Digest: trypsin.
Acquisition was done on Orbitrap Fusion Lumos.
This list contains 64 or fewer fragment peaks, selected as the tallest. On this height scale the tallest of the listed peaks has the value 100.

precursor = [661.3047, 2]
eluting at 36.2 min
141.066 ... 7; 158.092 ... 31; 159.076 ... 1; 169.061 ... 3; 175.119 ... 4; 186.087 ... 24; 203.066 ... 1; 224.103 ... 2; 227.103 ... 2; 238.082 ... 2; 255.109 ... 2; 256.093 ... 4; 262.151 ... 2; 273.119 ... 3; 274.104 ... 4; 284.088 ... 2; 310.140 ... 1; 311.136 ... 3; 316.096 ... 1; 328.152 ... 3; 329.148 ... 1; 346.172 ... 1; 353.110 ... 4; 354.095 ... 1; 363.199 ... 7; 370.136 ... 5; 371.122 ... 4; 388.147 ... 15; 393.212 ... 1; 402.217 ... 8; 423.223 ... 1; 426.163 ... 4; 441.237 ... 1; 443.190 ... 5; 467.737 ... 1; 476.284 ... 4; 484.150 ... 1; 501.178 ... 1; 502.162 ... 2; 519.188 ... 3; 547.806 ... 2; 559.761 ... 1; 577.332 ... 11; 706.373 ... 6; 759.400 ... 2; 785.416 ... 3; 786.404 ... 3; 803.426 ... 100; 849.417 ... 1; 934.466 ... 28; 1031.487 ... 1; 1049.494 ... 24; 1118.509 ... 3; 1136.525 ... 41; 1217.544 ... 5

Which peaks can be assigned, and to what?
mz,ion
175.119,y1 +R
262.151,y2 +S
363.199,y3 +T
476.284,y4 +I
577.332,y5 +T
706.373,y6 +E
803.426,y7 +P
402.217,y7++
934.466,y8 +M
467.737,y8++
1049.494,y9 +D
1136.525,y10 +S
186.087,b2 +NA
273.119,b3 +S
388.147,b4 +D
519.188,b5 +M
346.172,y3-NH3
785.416,y7-H2O
786.404,y7-NH3
393.212,y7-H2O++
1031.487,y9-H2O
1118.509,y10-H2O
559.761,y10-H2O++
169.061,b2-NH3
255.109,b3-H2O
256.093,b3-NH3
370.136,b4-H2O
371.122,b4-NH3
501.178,b5-H2O
502.162,b5-NH3
158.092,a2
141.066,internal-AS-H2O
159.076,internal-AS
203.066,internal-SD
227.103,internal-PE
274.104,internal-ASD
310.140,internal-PET-H2O
328.152,internal-PET
441.237,internal-PETI

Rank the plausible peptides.
NASDMPETITSR (very high, 99%)

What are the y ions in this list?
y1, y2, y3, y4, y5, y6, y7, y8, y9 and y10.

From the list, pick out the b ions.
b2, b3, b4 and b5.

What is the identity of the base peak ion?
The ion observed at m/z 803.426 is y7. It represents the last 7 residues (PETITSR), charge 1+.

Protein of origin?
Signal peptide peptidase (HM13, Q8TCT9), residues 62 to 73.